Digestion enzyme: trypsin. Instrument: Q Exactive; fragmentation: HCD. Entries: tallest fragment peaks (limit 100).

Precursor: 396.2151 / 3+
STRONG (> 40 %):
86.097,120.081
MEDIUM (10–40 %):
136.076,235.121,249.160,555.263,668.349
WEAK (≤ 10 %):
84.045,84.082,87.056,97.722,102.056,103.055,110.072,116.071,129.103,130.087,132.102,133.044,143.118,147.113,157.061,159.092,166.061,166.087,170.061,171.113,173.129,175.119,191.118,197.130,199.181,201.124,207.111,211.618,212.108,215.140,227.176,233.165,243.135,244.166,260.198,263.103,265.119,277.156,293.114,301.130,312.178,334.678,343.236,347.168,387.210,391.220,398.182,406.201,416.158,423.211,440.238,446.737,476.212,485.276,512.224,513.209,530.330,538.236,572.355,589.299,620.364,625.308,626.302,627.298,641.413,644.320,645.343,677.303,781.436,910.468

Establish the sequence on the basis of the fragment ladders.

The precursor at m/z 396.2151 with charge 3+ has a neutral mass of 1185.623 Da.

Start at 19.018 (water plus a proton) and follow the y series from the C-terminus:
y1 175.119: +156.101 = R
y2 312.178: +137.059 = H
y3 440.238: +128.060 = Q
y4 555.263: +115.025 = D
y5 668.349: +113.086 = L/I
y6 781.436: +113.087 = L/I
y7 910.468: +129.032 = E
Step from the last y ion to MH+: 276.16 = maybe L/I + Y; order not shown

Starting from a proton (1.007), the b series reads from the N-terminus:
b2 277.156: +276.149 = maybe L/I + Y; order not shown
b3 406.201: +129.045 = E

Partial sequence: [276.149 Da]ELLDQHR. L is written for L/I.

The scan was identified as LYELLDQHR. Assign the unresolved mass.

LY weighs 276.147, for the gap of 276.149.
Whole peptide: calculated 1185.614 Da, measured 1185.623.

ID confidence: high
Explained peaks: y1 175.119, y2 312.178, y3 440.238, y4 555.263, y5 668.349, y5^2+ 334.678, y6 781.436, y6^2+ 391.220, y7 910.468, b2 277.156, b3 406.201, y3-NH3 423.211, y3-NH3^2+ 212.108, y4-NH3 538.236, y7-H2O^2+ 446.737, a2 249.160, internal LL-CO 199.181, internal EL-CO 215.140, internal LL 227.176, internal EL 243.135, internal YE-CO 265.119, internal YE 293.114, imm(E-H2O) 84.045, imm(L/I) 86.097, imm(E) 102.056, imm(H) 110.072, imm(Y) 136.076